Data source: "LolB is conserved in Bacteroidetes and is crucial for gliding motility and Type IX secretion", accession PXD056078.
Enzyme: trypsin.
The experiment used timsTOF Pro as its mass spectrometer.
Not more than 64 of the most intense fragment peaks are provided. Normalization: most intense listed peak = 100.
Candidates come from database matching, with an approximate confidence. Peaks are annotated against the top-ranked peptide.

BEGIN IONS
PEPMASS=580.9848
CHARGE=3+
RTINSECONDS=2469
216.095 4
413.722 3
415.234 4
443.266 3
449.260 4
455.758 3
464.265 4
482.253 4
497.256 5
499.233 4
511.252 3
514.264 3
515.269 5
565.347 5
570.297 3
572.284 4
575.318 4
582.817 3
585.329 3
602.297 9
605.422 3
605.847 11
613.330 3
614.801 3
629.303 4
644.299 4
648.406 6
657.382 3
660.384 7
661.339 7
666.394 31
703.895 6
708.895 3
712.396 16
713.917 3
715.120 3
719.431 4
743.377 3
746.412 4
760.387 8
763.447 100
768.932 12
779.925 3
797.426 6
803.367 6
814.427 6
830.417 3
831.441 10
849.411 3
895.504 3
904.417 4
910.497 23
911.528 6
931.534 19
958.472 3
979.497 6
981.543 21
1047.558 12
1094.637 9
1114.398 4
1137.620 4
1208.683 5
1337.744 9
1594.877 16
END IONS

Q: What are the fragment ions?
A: 565.347 y4, 666.394 y5 +T, 763.447 y6 +P, 910.497 y7 +F, 455.758 y7^2+, 981.543 y8 +A, 1094.637 y9 +I, 1208.683 y10 +N, 712.396 y12^2+ +SQ, 768.932 y13^2+ +I, 797.426 y14^2+ +G, 760.387 b7, 831.441 b8 +A, 746.412 y6-NH3, 515.269 b5-H2O, 629.303 b6-H2O, 743.377 b7-NH3, 575.318 parent-NH3^3+

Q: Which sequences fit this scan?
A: FGISQNIAFPTVYKR
Confidence: 99%

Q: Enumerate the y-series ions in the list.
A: y4, y5, y6, y7, y8, y9, y10, y12, y13 and y14.

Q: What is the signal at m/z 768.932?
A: m/z 768.932 represents y13^2+, namely the last 13 residues (ISQNIAFPTVYKR), charge 2+.

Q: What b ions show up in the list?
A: b7 and b8.

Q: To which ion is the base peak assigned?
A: What appears at m/z 763.447 is y6, namely the last 6 residues (PTVYKR), charge 1+.